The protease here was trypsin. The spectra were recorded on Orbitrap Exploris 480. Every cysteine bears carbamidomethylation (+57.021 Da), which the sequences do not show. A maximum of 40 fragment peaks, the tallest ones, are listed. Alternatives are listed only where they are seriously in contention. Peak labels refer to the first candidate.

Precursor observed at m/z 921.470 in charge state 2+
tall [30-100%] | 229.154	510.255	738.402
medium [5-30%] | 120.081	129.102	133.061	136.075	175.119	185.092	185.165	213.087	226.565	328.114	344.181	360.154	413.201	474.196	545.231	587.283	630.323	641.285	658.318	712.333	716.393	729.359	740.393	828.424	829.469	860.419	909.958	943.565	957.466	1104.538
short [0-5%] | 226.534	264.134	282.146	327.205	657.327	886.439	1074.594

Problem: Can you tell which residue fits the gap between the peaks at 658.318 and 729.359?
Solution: The distance between the peaks is 71.041, which fits the residue mass of alanine (A), 71.037.

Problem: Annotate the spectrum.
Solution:
* 120.08 = immonium F
* 185.09 = int(PS)
* 213.09 = int(DP)
* 229.15 = y2
* 264.13 = int(PPS-H2O)
* 282.15 = int(PPS)
* 344.18 = y3
* 360.15 = int(PFD)
* 413.20 = int(PSID)
* 474.20 = int(PFDN)
* 510.26 = int(PPSID)
* 545.23 = b5
* 587.28 = int(PFDNI)
* 630.32 = a6
* 658.32 = b6
* 712.33 = b7-NH3
* 729.36 = b7
* 738.40 = y7
* 828.42 = b8
* 957.47 = b9
* 1104.54 = b10

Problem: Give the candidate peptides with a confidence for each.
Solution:
* APFDNIAVEFPPSIDPL, very strong

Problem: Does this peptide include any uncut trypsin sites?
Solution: None.

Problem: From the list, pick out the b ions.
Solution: b5, b6, b7, b8, b9 and b10.

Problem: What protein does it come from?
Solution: Glycosyltransferase (Ferpe_0502, H9UAU7), residues 181 to 197.

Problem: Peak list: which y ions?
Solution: y2, y3 and y7.